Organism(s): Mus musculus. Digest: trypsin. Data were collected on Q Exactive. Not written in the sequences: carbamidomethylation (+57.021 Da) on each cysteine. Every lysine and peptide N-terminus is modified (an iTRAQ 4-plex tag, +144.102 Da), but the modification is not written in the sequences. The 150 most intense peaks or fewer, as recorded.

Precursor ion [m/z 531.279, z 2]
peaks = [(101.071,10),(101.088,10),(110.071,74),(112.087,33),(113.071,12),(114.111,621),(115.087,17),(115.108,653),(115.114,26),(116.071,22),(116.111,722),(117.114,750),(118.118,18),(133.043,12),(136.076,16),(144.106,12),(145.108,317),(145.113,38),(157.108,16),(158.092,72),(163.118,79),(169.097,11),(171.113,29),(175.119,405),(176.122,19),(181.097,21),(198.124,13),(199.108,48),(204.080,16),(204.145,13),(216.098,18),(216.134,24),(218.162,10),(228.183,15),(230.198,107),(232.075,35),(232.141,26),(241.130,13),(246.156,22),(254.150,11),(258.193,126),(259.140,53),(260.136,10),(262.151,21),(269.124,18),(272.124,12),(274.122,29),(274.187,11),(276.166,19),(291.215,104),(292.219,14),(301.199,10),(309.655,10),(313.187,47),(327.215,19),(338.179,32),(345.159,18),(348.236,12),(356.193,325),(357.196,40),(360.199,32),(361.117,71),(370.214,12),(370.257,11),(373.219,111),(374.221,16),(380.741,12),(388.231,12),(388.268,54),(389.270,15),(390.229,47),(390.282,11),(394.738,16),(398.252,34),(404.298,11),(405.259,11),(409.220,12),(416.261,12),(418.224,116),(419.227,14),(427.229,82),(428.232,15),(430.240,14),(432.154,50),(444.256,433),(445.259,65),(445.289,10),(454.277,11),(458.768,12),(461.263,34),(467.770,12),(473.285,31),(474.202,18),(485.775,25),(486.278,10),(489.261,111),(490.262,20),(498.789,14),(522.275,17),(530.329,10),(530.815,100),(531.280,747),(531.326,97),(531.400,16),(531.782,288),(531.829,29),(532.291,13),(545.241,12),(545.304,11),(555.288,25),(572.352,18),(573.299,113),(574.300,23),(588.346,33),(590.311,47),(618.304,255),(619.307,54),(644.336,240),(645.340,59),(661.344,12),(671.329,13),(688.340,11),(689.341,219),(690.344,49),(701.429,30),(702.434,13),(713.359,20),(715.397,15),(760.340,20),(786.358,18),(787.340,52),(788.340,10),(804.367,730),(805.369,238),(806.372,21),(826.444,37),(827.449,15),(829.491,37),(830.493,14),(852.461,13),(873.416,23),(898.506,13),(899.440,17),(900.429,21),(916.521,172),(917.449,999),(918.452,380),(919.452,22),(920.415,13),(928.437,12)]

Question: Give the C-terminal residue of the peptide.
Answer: Arginine, i.e. R.

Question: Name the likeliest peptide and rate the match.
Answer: LCAEAPTR
Confidence: confident
Close rivals: none

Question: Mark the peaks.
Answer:
112.09 immonium R-NH3
114.11 reporter
115.11 reporter
115.11 reporter
116.11 reporter
117.11 reporter
118.12 reporter isotope
133.04 immonium C(cam)
145.11 tag ion
157.11 y1-H2O+
158.09 y1-NH3+
169.10 internal AP
171.11 internal PT-CO
175.12 y1+
176.12 y1+ isotope
181.10 internal PT-H2O
199.11 internal PT
204.08 internal CA-CO
230.20 a1+
232.08 internal CA
258.19 b1+
259.14 y2-NH3+
272.12 internal AEA
276.17 y2+
356.19 y3-NH3+
357.20 y3-NH3+ isotope
361.12 internal CAE
373.22 y3+
374.22 y3+ isotope
390.23 a2+
418.22 b2+
419.23 b2+ isotope
427.23 y4-NH3+
428.23 y4-NH3+ isotope
432.15 internal CAEA
444.26 y4+
445.26 y4+ isotope
461.26 a3+
489.26 b3+
490.26 b3+ isotope
522.28 parent-H2O++
531.28 parent++
531.78 parent++ isotope
555.29 y5-H2O+
573.30 y5+
574.30 y5+ isotope
590.31 a4+
618.30 b4+
619.31 b4+ isotope
644.34 y6+
645.34 y6+ isotope
661.34 a5+
671.33 b5-H2O+
689.34 b5+
690.34 b5+ isotope
786.36 y7-H2O+
787.34 y7-NH3+
788.34 y7-NH3+ isotope
804.37 y7+
805.37 y7+ isotope
806.37 y7+ 2nd isotope

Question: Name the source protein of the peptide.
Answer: Expressed sequence BB014433 (BB014433, Q8C5R5), residues 201 to 208.

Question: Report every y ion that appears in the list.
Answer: y1, y2, y3, y4, y5, y6 and y7.